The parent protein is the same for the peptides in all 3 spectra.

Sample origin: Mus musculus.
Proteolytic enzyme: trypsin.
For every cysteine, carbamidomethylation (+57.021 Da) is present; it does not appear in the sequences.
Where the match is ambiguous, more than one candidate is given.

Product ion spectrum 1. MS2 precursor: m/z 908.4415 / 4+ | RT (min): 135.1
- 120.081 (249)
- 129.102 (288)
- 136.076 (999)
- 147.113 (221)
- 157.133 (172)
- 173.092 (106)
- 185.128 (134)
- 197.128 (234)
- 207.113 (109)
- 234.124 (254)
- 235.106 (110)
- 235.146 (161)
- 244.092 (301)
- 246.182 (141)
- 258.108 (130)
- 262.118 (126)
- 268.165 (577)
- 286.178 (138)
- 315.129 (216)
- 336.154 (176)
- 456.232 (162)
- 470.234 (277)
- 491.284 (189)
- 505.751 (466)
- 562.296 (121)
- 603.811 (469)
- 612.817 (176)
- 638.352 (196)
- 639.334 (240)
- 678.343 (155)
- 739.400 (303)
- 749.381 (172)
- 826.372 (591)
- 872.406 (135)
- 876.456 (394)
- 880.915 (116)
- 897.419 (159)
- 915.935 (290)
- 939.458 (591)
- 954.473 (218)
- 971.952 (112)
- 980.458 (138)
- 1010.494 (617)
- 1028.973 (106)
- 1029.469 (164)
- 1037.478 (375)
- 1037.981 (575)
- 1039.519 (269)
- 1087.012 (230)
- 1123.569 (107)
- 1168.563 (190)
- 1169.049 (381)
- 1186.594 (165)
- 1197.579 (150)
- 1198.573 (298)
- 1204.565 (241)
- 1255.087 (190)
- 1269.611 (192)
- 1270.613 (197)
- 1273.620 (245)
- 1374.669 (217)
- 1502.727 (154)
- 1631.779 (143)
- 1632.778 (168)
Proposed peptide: NFKDTYGIALTAYVNEAQEQTSFYHTFSSAVK (prob. 99%)
Marked peaks: y1 +K at 147.11, y2 +V at 246.18, y5 +SSA at 491.28, y6 +F at 638.35, y7 +T at 739.40, y8 +H at 876.46, y9 +Y at 1039.52, y10 +F at 1186.59, y11 +S at 1273.62, y12 +T at 1374.67, y13 +Q at 1502.73, y14 +E at 1631.78, y16^2 +AQ at 915.94, y17^2 +E at 980.46, y18^2 +N at 1037.48, y19^2 +V at 1087.01, b2 +NF at 262.12, b7 at 826.37, b8 +I at 939.46, b8^2 at 470.23, b9 +A at 1010.49, b9^2 at 505.75, b10 +L at 1123.57, b10^2 at 562.30, b11^2 +T at 612.82, y1-18 at 129.10, y17-17^2 at 971.95, y18-17^2 at 1028.97, b11-18^2 at 603.81, b12-18^2 at 639.33, a2 at 234.12, internal-IA-28 at 157.13, internal-TA at 173.09, internal-IA at 185.13, internal-AY-28 at 207.11, internal-AY at 235.11, internal-NE at 244.09, internal-QE at 258.11, internal-ALT-18 at 268.17, internal-ALT at 286.18, internal-NEA at 315.13, internal-TAY at 336.15, immonium F at 120.08, immonium Y at 136.08, y18-17^2 iso1 at 1029.47, y18^2 iso1 at 1037.98, y14 iso1 at 1632.78

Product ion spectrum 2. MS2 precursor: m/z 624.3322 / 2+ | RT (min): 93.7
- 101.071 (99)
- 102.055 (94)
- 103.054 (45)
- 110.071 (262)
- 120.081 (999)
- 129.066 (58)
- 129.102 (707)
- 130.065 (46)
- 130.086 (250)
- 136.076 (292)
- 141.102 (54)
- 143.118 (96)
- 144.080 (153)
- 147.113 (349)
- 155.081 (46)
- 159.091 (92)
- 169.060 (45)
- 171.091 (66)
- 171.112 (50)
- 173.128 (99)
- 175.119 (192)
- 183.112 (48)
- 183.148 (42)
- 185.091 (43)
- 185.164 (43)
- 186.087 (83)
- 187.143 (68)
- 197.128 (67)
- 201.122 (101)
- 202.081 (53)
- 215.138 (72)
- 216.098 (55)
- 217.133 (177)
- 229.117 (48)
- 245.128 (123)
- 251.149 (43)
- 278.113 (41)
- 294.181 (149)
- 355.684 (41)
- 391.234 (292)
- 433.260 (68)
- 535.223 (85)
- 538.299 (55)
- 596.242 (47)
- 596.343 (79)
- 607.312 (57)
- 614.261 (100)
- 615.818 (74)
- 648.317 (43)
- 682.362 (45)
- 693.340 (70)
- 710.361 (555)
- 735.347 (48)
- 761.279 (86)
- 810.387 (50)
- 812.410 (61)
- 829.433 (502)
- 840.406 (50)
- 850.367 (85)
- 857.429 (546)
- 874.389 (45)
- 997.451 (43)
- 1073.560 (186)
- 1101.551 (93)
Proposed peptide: RYIYNFPFK (prob. 99%)
Marked peaks: y1 +K at 147.11, y2 +F at 294.18, y3 +P at 391.23, y4 +F at 538.30, b3 +RYI at 433.26, b5 +YN at 710.36, b5^2 at 355.68, b6 +F at 857.43, b8 +PF at 1101.55, y1-18 at 129.10, y1-17 at 130.09, b5-17 at 693.34, b6-17 at 840.41, a5 at 682.36, a6 at 829.43, a8 at 1073.56, prec-17^2 at 615.82, internal-FP-28 at 217.13, internal-FP at 245.13, internal-YN at 278.11, immonium F at 120.08, immonium Y at 136.08

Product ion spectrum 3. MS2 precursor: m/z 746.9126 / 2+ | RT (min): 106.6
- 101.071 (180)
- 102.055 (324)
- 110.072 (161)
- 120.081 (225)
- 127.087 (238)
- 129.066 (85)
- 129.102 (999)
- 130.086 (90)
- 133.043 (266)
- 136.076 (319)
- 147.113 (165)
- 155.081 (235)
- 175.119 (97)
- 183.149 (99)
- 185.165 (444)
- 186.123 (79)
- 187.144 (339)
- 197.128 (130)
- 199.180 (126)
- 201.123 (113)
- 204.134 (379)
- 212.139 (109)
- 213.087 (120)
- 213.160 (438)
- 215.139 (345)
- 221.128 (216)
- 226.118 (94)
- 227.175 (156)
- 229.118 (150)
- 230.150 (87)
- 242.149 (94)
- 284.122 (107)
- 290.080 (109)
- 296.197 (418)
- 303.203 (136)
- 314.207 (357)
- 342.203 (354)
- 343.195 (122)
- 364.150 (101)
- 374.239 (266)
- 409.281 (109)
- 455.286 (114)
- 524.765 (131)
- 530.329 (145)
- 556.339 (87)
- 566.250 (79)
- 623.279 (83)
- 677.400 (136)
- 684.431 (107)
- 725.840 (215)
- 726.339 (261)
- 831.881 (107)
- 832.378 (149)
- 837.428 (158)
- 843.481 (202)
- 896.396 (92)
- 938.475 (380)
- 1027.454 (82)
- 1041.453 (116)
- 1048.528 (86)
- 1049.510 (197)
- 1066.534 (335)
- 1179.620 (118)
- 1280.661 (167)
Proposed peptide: VLTIQTCFGVAVGK (prob. 99%)
Marked peaks: y1 +K at 147.11, y2 +G at 204.13, y3 +V at 303.20, y4 +A at 374.24, y6 +GV at 530.33, y7 +F at 677.40, y8 +C at 837.43, y9 +T at 938.48, y10 +Q at 1066.53, y11 +I at 1179.62, y12 +T at 1280.66, b2 +VL at 213.16, b3 +T at 314.21, y1-18 at 129.10, y1-17 at 130.09, y2-18 at 186.12, y10-18 at 1048.53, y10-17 at 1049.51, y10-18^2 at 524.77, b3-18 at 296.20, b4-18 at 409.28, a2 at 185.17, internal-TIQ at 343.20, immonium Q at 101.07, immonium F at 120.08, immonium C(cam) at 133.04

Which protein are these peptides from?
Ecto-ADP-ribosyltransferase 3 (Art3, Q8R2G4).

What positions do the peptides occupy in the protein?
NFKDTYGIALTAYVNEAQEQTSFYHTFSSAVK (89-120), RYIYNFPFK (128-136), VLTIQTCFGVAVGK (199-212).

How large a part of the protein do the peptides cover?
A total of 55 of 371 residues (15%).